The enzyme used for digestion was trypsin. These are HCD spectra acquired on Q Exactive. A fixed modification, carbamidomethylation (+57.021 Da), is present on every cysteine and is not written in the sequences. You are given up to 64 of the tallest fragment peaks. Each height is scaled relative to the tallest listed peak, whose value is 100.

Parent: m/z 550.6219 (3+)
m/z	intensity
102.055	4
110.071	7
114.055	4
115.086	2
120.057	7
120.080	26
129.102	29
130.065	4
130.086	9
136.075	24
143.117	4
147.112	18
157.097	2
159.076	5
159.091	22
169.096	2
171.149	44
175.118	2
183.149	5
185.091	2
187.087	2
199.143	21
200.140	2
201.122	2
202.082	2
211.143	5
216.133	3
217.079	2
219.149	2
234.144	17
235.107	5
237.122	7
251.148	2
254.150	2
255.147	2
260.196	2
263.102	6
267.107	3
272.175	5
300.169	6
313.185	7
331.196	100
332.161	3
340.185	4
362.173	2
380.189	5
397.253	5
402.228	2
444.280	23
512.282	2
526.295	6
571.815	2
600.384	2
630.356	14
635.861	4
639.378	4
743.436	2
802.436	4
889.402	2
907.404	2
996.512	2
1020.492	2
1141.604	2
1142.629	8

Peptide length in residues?
The peptide has 15 residues.

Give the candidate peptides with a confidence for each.
#1 VVFDTGSSNLWIPSK - 99%

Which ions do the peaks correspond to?
331.196 (y3), 171.149 (a2), 129.102 (y1-H2O), 120.080 (imm. F), 444.280 (y4), 159.091 (imm. W), 199.143 (b2), 147.112 (y1), 234.144 (y2), 630.356 (y5), 130.086 (y1-NH3), 313.185 (y3-H2O), 300.169 (int(LW)), 263.102 (int(FD)), 272.175 (int(LW-CO)), 235.107 (int(FD-CO)), 159.076 (int(TG)), 183.149 (int(IP-CO)), 211.143 (int(IP)), 216.133 (y2-H2O), 202.082 (int(SN)), 185.091 (int(PS)), 889.402 (b9-H2O), 1020.492 (b10), 743.436 (y6), 157.097 (y3-H2O²⁺), 217.079 (int(DT)), 907.404 (b9)

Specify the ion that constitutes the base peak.
That peak, m/z 331.196, is y3: the last 3 residues (PSK), charge 1+.

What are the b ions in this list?
b2, b9 and b10.

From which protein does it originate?
Cathepsin D (ctsD, O76856, Dictyostelium discoideum), residues 78 to 92.